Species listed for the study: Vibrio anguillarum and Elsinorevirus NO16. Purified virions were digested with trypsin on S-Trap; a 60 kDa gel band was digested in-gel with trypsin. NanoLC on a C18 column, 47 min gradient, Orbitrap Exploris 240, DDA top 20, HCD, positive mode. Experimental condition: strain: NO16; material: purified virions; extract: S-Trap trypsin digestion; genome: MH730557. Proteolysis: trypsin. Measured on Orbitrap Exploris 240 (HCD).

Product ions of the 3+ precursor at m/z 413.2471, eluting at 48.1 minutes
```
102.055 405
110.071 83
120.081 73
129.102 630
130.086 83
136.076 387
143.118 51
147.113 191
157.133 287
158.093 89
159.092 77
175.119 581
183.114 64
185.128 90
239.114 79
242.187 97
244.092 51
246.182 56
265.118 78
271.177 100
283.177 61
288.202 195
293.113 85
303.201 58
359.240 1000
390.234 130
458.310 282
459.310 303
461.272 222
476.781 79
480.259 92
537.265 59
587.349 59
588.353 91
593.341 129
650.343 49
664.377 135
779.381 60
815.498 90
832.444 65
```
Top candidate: AITHGLAIASGVK
Reliability: 99%
Matched intensity: 35%
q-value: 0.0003
Protein: Probable cytosol aminopeptidase (pepA, A0A191W6A9)
Order not shown by the fragments: A1-I2
What each peak is: 110.071 (immonium H), 129.102 (y1-18), 130.086 (y1-17), 147.113 (y1), 157.133 (a2), 185.128 (b2), 246.182 (y2), 303.201 (y3), 390.234 (y4), 461.272 (y5), 476.781 (y10(2+)), 480.259 (b5), 593.341 (b6), 664.377 (b7), 815.498 (y9)